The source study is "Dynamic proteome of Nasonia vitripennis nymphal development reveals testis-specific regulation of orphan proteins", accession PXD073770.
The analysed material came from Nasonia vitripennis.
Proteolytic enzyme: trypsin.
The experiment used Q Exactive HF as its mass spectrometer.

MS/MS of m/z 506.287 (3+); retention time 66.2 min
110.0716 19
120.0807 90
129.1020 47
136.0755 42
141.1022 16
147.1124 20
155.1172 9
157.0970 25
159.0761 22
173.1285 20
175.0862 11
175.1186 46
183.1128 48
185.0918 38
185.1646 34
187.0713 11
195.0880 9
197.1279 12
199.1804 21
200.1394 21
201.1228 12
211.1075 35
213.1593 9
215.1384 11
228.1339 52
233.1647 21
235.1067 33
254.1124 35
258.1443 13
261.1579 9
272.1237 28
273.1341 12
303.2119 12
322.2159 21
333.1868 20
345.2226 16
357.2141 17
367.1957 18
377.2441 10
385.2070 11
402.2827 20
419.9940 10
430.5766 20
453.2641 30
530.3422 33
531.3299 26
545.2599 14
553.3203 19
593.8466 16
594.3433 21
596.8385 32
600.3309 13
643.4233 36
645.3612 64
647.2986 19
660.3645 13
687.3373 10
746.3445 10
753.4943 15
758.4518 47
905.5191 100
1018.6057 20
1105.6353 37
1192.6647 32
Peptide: INPSSIFDIQVKR
ID confidence: 99%
Alternative assignments: nothing close
Modified residues: none | Monoisotopic mass: 1515.8409 Da | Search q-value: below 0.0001 | Protein: Alpha-1,4 glucan phosphorylase (100117812, A0A7M7H8P1) | Location: 558-570 | Organism: Nasonia vitripennis | Measured neutral mass: 1515.839 Da | Order not fixed by the main ion series: I1-N2
Peak annotations: 905.5191: y7, 120.0807: F immonium, 645.3612: y11^2, 228.1339: b2, 183.1128: int. SI-H2O, 758.4518: y6, 175.1186: y1, 185.0918: int. PS, 1105.6353: y9, 643.4233: y5, 211.1075: b2-NH3, 254.1124: int. PSS-H2O, 530.3422: y4, 596.8385: y10^2, 1192.6647: y10, 453.2641: y7^2, 272.1237: int. PSS, 157.0970: int. PS-CO, 233.1647: int. IF-CO, 200.1394: a2, 322.2159: y5^2, 402.2827: y3, 1018.6057: y8, 173.1285: int. SI-CO, 430.5766: y11^3, 553.3203: y9^2, 647.2986: int. PSSIFD, 303.2119: y2, 201.1228: int. SI, 385.2070: int. PSSI, 261.1579: int. IF